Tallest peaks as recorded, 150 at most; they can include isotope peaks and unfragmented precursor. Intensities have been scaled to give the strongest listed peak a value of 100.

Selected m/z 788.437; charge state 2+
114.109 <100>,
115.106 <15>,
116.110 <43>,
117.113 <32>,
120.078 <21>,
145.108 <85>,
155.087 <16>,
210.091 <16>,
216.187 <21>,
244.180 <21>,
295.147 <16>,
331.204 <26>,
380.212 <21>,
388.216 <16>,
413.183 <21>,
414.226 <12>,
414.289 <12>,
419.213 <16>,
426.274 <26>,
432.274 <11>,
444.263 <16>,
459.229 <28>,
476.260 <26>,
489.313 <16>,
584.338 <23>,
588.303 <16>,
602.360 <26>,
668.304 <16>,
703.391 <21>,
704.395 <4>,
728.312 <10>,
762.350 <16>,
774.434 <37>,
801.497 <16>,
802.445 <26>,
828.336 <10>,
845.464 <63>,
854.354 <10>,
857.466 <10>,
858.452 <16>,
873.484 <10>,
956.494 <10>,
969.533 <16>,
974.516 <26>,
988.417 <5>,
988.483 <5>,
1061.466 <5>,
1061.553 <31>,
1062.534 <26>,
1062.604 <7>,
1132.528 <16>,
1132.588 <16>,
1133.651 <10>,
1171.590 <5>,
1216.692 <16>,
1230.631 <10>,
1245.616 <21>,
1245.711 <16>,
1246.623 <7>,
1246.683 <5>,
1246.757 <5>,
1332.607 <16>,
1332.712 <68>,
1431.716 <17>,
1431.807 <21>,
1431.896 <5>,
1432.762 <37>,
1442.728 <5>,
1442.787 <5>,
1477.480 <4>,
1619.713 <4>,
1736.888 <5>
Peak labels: [(476.260, "y4"), (703.391, "y6"), (774.434, "y7"), (845.464, "y8"), (974.516, "y9"), (1061.553, "y10"), (1132.588, "y11"), (1245.616, "y12"), (1332.712, "y13"), (244.180, "b1"), (331.204, "b2"), (602.360, "b5"), (802.445, "b7"), (873.484, "b8"), (459.229, "y4-NH3"), (956.494, "y9-H2O"), (426.274, "b3-H2O"), (584.338, "b5-H2O"), (969.533, "b9-H2O"), (216.187, "a1"), (145.108, "intact tag"), (114.109, "tag reporter"), (115.106, "tag reporter"), (116.110, "tag reporter"), (117.113, "tag reporter"), (704.395, "y6 13C"), (1246.623, "y12 13C")]
Shortlist:
1) (+144.10)-VSLASEAANLPGFR (0.99)
Chemical formula: C67[13C]3H114N19[15N]O21; Calculated monoisotopic mass: 1574.8538 Da; Backbone bonds with an ion: 9 of 13; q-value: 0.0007; Taxon: Corchorus olitorius; Measured neutral mass: 1574.859 Da; Order not shown by the fragments: N9-L10, P11-R14

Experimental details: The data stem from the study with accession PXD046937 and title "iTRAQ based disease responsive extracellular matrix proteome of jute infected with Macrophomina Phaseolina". The sample originates from Corchorus olitorius. The study asks how the extracellular matrix (cell wall) proteome of jute seedlings changes over time after infection with the stem rot fungus Macrophomina phaseolina. An uninfected control and samples taken at 24, 48 and 96 hours post infection were labelled with iTRAQ 4-plex, pooled, split by SCX into eight fractions and analysed by LC-MS/MS, with four biological replicates described. The sample: run type: fraction series; material: seedling extracellular matrix; extract: CaCl2-extracted cell wall proteins; itraq mix: uninfected control (114), Macrophomina phaseolina infected 24 h (115), 48 h (116), 96 h (117); fraction: SCX fraction 6. Proteins were subjected to digestion with trypsin. Instrument: TripleTOF 6600.